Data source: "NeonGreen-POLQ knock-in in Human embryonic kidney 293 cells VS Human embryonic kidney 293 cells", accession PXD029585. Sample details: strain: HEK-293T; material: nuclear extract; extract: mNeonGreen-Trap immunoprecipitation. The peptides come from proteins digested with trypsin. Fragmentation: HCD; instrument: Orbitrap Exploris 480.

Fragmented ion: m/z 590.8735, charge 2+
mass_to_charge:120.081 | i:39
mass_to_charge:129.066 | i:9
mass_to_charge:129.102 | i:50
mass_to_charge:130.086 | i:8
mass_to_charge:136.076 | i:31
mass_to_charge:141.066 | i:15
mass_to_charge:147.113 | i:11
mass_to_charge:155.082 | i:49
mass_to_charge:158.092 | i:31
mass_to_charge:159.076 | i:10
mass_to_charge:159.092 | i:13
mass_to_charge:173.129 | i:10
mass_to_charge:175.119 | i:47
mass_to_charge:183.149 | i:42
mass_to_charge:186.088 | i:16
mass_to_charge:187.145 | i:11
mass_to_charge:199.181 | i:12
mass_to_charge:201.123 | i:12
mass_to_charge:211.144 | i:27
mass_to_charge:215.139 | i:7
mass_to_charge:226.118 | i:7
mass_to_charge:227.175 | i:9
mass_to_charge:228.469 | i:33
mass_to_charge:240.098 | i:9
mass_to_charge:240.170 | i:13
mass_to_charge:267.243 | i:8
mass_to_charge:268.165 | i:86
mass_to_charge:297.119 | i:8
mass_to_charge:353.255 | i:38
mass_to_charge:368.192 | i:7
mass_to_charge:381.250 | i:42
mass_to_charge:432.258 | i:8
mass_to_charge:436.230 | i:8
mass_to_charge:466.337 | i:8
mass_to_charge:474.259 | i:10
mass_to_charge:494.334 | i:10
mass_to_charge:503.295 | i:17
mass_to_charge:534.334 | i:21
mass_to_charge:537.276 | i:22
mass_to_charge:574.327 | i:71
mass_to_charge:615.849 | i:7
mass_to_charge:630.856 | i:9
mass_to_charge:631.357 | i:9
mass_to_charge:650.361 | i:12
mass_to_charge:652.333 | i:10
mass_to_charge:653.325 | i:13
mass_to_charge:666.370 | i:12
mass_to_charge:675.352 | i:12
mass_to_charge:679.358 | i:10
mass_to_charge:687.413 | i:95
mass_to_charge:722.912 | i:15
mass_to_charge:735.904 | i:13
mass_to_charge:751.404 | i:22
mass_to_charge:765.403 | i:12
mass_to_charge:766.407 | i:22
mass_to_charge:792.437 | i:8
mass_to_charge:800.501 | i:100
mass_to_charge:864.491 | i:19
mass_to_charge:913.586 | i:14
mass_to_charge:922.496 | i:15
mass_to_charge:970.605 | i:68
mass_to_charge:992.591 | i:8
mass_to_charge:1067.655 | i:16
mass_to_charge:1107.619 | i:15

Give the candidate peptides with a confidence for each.
IPGIIIAASAVR
ID confidence: 99%
Other possibilities: n/a

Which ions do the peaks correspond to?
141.066 (int. AS-H2O), 155.082 (int. PG), 158.092 (y1-NH3), 159.076 (int. AS), 175.119 (y1), 183.149 (a2), 199.181 (int. II-CO), 211.144 (b2), 227.175 (int. II), 240.170 (a3), 268.165 (b3), 353.255 (a4), 381.250 (b4), 432.258 (y4), 466.337 (a5), 494.334 (b5), 503.295 (y5), 534.334 (y11++), 574.327 (y6), 687.413 (y7), 800.501 (y8), 913.586 (y9), 970.605 (y10), 1067.655 (y11)

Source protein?
DNA replication licensing factor MCM5 (MCM5, P33992), residues 151 to 162.

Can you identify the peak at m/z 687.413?
m/z 687.413 is identified as y7, representing the last 7 residues (IAASAVR), charge 1+.

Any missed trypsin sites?
No site was missed.